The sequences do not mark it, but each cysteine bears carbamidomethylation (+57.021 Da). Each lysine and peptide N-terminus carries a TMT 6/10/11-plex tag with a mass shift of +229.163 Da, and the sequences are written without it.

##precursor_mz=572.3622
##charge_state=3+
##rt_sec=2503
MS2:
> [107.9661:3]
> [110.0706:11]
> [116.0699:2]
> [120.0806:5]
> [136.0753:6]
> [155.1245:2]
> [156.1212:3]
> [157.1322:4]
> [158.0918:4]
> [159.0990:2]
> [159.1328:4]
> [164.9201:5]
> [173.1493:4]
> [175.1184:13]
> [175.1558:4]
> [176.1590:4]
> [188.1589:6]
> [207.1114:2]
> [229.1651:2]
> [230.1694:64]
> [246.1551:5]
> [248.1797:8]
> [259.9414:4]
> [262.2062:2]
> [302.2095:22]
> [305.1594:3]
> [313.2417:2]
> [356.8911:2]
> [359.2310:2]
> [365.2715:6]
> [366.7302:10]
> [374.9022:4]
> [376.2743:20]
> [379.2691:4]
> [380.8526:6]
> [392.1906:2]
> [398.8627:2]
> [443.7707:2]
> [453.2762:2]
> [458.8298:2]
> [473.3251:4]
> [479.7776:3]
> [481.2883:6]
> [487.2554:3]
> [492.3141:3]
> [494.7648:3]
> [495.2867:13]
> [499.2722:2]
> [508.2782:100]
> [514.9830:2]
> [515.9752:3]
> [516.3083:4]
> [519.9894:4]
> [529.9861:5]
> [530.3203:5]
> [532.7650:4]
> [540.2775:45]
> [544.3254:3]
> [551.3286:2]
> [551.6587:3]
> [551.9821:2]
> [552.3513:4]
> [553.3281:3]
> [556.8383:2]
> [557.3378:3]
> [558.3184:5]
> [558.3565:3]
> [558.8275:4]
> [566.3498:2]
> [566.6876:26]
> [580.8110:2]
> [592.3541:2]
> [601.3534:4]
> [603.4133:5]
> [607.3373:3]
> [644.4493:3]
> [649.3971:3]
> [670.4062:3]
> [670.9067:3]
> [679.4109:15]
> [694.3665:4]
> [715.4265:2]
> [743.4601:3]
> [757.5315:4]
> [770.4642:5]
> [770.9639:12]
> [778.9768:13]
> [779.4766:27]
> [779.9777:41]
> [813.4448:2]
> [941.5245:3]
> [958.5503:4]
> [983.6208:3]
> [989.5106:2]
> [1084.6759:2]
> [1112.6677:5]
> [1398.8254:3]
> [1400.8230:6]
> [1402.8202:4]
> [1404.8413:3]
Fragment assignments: {"tag ion": 230.1694, "y3^2+": 302.2095, "y4^2+": 366.7302, "y1": 376.2743, "b3^2+": 379.2691, "y6^2+": 479.7776, "b5^2+": 492.3141, "b6^2+": 556.8383, "b6^2+ isotope": 557.3378, "prec-NH3^3+": 566.6876, "b7^2+": 592.3541, "y3": 603.4133, "b2": 644.4493, "b8^2+": 670.4062, "b8^2+ isotope": 670.9067, "y4-NH3": 715.4265, "b3": 757.5315, "y6-NH3": 941.5245, "y6": 958.5503, "b5": 983.6208, "a6": 1084.6759, "b6": 1112.6677}
ID: GKLPEEARK (99%)
Mods: only the fixed ones
Molecular formula: C68[13C]12H138N17[15N]3O20
Error: -3.6 ppm
Share of listed intensity explained: 27%
Measured neutral mass: 1714.065 Da
Stretches of unproven order: G1-K2, P4-E5

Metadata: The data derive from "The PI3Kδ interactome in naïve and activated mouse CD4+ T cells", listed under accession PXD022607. Sample from Mus musculus. Digestion: trypsin. The mass spectrometer used was Q Exactive Plus, with HCD as the fragmentation method.